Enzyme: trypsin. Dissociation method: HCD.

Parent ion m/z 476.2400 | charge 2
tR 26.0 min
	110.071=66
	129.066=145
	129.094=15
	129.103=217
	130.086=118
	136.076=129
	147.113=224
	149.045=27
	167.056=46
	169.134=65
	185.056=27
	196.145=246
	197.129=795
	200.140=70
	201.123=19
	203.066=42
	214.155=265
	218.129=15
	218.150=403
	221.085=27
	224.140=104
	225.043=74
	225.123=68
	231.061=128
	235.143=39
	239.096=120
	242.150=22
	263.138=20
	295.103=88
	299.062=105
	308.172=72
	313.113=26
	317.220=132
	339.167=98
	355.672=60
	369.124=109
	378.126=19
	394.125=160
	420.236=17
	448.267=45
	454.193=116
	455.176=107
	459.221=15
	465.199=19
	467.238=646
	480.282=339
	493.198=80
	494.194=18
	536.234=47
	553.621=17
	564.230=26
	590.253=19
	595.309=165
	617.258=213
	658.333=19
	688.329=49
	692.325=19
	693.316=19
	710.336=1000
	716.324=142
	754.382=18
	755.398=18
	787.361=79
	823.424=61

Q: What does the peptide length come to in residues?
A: 8 amino acid residues.

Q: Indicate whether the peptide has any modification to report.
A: Yes. Modification list: deamidation on N3.

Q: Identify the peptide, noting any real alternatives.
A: {"QIN(deam)DYVAK": "90%"}

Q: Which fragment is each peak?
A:
147.113 y1
218.150 y2
317.220 y3
480.282 y4
595.309 y5
710.336 y6
355.672 y6^2+
823.424 y7
242.150 b2
129.103 y1-H2O
130.086 y1-NH3
200.140 y2-H2O
201.123 y2-NH3
692.325 y6-H2O
693.316 y6-NH3
224.140 b2-H2O
225.123 b2-NH3
339.167 b3-H2O
454.193 b4-H2O
455.176 b4-NH3
617.258 b5-H2O
716.324 b6-H2O
787.361 b7-H2O
214.155 a2
467.238 p-H2O^2+
203.066 N(deam)D-CO internal
231.061 N(deam)D internal
235.143 YV-CO internal
263.138 YV internal
394.125 N(deam)DY internal
136.076 imm. Y

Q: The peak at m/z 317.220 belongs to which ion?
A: For m/z 317.220, the assignment is y3: the last 3 residues (VAK), charge 1+.

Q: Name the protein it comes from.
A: Plasma serine protease inhibitor (SERPINA5, P05154), residues 171 to 178.

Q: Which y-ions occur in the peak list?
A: y1, y2, y3, y4, y5, y6 and y7.